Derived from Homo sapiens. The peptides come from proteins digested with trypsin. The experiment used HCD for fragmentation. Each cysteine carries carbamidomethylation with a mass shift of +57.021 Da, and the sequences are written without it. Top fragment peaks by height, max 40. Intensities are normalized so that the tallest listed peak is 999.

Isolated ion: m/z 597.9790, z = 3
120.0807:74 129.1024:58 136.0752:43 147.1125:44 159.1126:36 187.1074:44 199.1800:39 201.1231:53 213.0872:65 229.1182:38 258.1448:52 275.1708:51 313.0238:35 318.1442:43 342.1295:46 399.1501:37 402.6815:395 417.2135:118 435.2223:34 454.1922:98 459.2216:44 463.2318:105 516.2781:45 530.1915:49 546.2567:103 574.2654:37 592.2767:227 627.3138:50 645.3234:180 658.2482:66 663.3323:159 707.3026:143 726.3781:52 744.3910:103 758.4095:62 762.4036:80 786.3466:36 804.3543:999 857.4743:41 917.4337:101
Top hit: VSFTVEVLLPDEGMQK (confidence 0.99)
Precursor mass error: +1.5 ppm; Explained intensity: 87%; Bond coverage: 11 of 15; Organism: Homo sapiens; Order taken from the database: V1-S2, F3-T4, V5-E6, G13-M14
Annotated peaks: [(120.0807, "imm(F)"), (129.1024, "y1-H2O"), (147.1125, "y1"), (159.1126, "a2"), (187.1074, "b2"), (201.1231, "int(TV)"), (213.0872, "int(PD)"), (229.1182, "int(VE)"), (258.1448, "y2-NH3"), (275.1708, "y2"), (342.1295, "int(PDE)"), (399.1501, "int(PDEG)"), (402.6815, "y7^2"), (417.2135, "b4-H2O"), (435.2223, "b4"), (459.2216, "y8^2"), (463.2318, "y4"), (516.2781, "b5-H2O"), (530.1915, "int(PDEGM)"), (574.2654, "y5-H2O"), (592.2767, "y5"), (645.3234, "b6-H2O"), (658.2482, "int(PDEGMQ)"), (663.3323, "b6"), (707.3026, "y6"), (744.3910, "b7-H2O"), (762.4036, "b7"), (786.3466, "y7-H2O"), (804.3543, "y7"), (857.4743, "b8-H2O"), (917.4337, "y8")]